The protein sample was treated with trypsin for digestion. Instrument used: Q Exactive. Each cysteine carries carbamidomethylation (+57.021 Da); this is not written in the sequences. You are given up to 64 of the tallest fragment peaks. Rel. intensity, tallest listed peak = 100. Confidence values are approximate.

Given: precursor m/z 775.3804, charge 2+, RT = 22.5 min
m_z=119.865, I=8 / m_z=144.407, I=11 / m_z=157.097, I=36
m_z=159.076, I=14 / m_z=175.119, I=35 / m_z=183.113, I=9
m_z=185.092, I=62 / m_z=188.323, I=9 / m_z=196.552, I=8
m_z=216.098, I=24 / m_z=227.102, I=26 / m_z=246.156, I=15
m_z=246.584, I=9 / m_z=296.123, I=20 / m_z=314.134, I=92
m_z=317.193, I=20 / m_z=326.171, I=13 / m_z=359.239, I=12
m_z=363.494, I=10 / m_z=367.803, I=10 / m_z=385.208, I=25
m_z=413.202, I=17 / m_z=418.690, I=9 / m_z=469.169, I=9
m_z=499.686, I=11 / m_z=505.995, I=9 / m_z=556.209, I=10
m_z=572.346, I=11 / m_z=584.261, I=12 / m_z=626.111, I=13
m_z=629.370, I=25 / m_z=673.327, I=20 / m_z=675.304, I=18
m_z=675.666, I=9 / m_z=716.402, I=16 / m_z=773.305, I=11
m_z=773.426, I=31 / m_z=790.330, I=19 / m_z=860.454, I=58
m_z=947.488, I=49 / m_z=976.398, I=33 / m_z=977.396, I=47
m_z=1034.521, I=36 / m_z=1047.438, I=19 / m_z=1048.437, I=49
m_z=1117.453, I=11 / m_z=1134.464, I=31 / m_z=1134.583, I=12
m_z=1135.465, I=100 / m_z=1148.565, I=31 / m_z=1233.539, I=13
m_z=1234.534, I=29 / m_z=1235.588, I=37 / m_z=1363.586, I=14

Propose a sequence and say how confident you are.
VSQSNSSSGSGGGVLAR
Match confidence: 99%
Other candidates: none in contention

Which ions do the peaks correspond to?
175.12 = y1; 246.16 = y2; 359.24 = y3; 572.35 = y6; 629.37 = y7; 673.33 = y15-H2O++; 716.40 = y8; 773.43 = y9; 860.45 = y10; 947.49 = y11; 1034.52 = y12; 1148.57 = y13; 1235.59 = y14
Likely co-fragmented peptide: SPEVSAGEDQDDAAR (2+), giving 185.09 = b2; 314.13 = b3; 317.19 = y3; 413.20 = b4; 675.30 = y6; 790.33 = y7; 976.40 = y9; 1134.46 = y11; 1233.54 = y12